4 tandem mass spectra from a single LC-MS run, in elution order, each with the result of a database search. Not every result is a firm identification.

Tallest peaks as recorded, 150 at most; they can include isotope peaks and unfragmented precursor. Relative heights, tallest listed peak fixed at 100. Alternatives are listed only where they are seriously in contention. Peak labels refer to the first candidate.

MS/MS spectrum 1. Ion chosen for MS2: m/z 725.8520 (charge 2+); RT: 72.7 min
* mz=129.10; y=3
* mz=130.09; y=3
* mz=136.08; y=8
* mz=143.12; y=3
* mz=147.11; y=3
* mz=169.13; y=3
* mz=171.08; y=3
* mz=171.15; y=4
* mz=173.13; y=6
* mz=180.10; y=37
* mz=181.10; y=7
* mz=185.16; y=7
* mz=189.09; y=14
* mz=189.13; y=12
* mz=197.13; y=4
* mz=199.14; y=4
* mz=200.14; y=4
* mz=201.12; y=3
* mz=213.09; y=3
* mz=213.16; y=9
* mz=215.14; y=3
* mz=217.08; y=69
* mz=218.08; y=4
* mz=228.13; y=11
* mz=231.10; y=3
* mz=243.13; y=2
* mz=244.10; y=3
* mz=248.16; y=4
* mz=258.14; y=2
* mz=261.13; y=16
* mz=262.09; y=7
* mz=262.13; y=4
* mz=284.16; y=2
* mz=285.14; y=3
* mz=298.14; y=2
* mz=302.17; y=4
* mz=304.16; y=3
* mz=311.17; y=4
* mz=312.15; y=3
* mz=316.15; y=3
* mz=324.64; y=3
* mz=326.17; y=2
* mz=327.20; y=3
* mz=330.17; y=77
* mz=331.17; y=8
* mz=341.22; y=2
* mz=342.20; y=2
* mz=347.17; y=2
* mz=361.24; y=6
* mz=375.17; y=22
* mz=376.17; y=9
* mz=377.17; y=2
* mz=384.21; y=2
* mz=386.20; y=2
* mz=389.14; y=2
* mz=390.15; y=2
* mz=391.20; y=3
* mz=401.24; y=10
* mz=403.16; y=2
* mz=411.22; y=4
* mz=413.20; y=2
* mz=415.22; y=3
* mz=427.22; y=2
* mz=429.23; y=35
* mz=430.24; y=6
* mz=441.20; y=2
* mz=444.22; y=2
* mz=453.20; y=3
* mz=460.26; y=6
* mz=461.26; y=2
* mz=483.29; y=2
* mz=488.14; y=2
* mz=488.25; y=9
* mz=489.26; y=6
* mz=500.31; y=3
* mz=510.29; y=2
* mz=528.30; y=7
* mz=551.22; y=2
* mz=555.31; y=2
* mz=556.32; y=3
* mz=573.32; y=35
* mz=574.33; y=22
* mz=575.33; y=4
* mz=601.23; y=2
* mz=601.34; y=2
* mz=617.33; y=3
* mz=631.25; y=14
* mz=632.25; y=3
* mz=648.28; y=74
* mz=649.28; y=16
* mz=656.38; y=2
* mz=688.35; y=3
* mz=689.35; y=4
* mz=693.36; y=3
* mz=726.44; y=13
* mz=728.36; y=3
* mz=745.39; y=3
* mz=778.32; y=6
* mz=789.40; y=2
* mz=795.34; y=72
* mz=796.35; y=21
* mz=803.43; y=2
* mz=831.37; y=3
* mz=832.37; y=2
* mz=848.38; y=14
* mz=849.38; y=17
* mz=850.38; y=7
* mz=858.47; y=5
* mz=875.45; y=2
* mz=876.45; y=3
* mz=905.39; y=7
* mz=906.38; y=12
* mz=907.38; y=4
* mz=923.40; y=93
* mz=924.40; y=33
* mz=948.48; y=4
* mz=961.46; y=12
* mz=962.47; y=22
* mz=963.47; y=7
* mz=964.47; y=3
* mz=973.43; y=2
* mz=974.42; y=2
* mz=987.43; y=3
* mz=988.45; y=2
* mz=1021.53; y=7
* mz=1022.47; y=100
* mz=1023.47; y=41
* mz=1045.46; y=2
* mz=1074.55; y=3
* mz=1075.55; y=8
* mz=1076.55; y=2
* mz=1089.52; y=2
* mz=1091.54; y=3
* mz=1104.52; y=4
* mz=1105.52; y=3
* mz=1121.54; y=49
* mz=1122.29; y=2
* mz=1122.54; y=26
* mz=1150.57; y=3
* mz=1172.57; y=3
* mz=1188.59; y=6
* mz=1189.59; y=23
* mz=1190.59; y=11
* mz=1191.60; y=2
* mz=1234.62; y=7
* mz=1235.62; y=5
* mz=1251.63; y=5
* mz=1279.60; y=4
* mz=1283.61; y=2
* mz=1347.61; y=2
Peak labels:
- 1022.47: y8
- 923.40: y7
- 330.17: b3
- 648.28: y5
- 795.34: y6
- 217.08: b2
- 1121.54: y9
- 1023.47: y8 13C
- 429.23: b4
- 924.40: y7 13C
- 1122.54: y9 13C
- 796.35: y6 13C
- 649.28: y5 13C
- 189.09: a2
- 631.25: y5-NH3
- 189.13: y1
- 906.38: y7-NH3
- 228.13: int VQ
- 401.24: a4
- 213.16: int IV
- 331.17: b3 13C
- 528.30: b5
- 1234.62: y10
- 185.16: int IV-CO
- 905.39: y7-H2O
- 430.24: b4 13C
- 778.32: y6-NH3
- 1235.62: y10 13C
- 411.22: b4-H2O
- 171.15: int VV-CO
- 907.38: y7-NH3 13C
- 200.14: int VQ-CO
- 1104.52: y9-NH3
- 302.17: a3
- 199.14: int VV
- 218.08: b2 13C
- 327.20: int VVQ
- 1105.52: y9-NH3 13C
- 304.16: y2
- 500.31: a5
- 215.14: int EI-CO
- 391.20: y3
- 453.20: y7-H2O 2+
- 312.15: b3-H2O
- 551.22: y4
- 342.20: int EIV
- 803.43: b7
- 510.29: b5-H2O
- 243.13: int EI
Top candidate: SEIVVQFPC[+57.0215]SDR[+14.0157] (prob. 80%); alternatively SEIVVQFPC[+57.0215]SD[+14.0157]R (prob. 5%)
Positional isomers that this scan does not fully resolve.

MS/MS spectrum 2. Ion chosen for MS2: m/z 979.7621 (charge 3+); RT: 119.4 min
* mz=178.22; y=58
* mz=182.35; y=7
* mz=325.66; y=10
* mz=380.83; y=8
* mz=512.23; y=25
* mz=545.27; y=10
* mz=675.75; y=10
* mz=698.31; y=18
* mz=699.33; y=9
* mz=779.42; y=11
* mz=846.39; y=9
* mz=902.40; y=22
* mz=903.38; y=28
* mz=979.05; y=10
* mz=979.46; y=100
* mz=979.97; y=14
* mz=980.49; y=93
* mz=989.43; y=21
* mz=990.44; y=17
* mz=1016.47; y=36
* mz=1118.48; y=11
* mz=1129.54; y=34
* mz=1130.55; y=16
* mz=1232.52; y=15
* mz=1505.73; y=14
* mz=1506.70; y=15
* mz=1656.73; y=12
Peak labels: none
Top candidate: unidentified

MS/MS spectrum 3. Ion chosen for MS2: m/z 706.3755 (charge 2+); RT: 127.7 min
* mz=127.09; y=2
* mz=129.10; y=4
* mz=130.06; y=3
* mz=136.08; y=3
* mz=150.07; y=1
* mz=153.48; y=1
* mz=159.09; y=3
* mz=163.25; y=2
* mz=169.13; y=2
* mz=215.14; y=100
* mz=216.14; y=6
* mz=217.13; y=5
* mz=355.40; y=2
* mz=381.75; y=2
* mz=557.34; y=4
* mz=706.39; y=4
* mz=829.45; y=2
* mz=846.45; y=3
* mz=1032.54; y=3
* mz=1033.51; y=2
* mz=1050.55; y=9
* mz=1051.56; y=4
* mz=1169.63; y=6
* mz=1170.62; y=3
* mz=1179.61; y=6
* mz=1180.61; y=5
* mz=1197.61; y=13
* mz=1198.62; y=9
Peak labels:
- 215.14: y2
- 1197.61: b11
- 1050.55: b10
- 1198.62: b11 13C
- 1179.61: b11-H2O
- 1169.63: a11
- 216.14: y2 13C
- 1180.61: b11-H2O 13C
- 1051.56: b10 13C
- 846.45: b8
- 1032.54: b10-H2O
- 1033.51: b10-NH3
Top candidate: KLDSLTTSFGFPV (prob. 90%)

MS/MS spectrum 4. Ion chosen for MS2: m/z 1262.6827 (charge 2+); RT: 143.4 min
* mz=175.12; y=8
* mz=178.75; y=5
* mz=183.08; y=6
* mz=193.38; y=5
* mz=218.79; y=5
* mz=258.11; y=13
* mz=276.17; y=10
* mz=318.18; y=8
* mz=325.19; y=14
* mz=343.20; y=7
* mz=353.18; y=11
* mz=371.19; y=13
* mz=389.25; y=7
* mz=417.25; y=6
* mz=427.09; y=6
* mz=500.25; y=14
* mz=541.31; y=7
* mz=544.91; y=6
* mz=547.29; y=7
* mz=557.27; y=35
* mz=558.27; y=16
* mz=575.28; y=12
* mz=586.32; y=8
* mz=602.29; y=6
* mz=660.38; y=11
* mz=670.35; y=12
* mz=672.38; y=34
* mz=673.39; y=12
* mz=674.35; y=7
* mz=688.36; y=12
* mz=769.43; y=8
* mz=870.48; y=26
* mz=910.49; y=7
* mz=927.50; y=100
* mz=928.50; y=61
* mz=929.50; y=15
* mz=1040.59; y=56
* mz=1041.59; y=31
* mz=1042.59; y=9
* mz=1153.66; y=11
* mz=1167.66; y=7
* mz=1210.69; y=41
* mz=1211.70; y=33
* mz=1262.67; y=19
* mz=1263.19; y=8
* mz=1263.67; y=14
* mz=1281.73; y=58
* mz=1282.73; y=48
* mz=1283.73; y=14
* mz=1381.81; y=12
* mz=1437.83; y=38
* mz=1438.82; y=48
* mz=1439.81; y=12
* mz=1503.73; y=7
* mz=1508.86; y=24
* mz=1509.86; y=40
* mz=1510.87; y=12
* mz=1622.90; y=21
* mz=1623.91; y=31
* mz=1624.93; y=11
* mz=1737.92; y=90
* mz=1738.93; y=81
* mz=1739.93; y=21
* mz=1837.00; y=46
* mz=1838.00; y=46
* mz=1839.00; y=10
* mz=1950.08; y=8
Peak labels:
- 927.50: y8
- 1737.92: y17
- 1738.93: y17 13C
- 928.50: y8 13C
- 1281.73: y12
- 1040.59: y9
- 1282.73: y12 13C
- 1438.82: y14 13C
- 1837.00: y18
- 1838.00: y18 13C
- 1210.69: y11
- 1509.86: y15 13C
- 1437.83: y14
- 557.27: b6-H2O
- 672.38: y5
- 1211.70: y11 13C
- 1041.59: y9 13C
- 870.48: y7
- 1508.86: y15
- 1622.90: y16
- 1739.93: y17 13C2
- 1262.67: precursor 2+
- 558.27: b6-H2O 13C
- 929.50: y8 13C2
- 500.25: b5-H2O
- 1283.73: y12 13C2
- 371.19: b4
- 258.11: b3
- 1510.87: y15 13C2
- 673.39: y5 13C
- 688.36: b7
- 575.28: b6
- 670.35: b7-H2O
- 353.18: b4-H2O
- 1153.66: y10
- 1839.00: y18 13C2
- 276.17: y2
- 1042.59: y9 13C2
- 175.12: y1
- 1950.08: y19
- 318.18: int GLF
- 343.20: a4
- 389.25: y3
- 547.29: a6
- 417.25: int FGLV
- 183.08: b2-H2O
Top candidate: EAGLFGLVN[+0.9840]NAGVAGIIGPTPWLTR (prob. 98%)

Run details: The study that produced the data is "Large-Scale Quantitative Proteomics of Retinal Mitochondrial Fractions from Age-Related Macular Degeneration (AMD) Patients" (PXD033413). Sample source (organism): Homo sapiens. Experimental condition: material: retinal pigment epithelium, organelle-enriched fraction; clinical group: early AMD (Minnesota Grading System stage 2). Proteins were cut into peptides with trypsin. What were the spectra measured on? Orbitrap Fusion Lumos.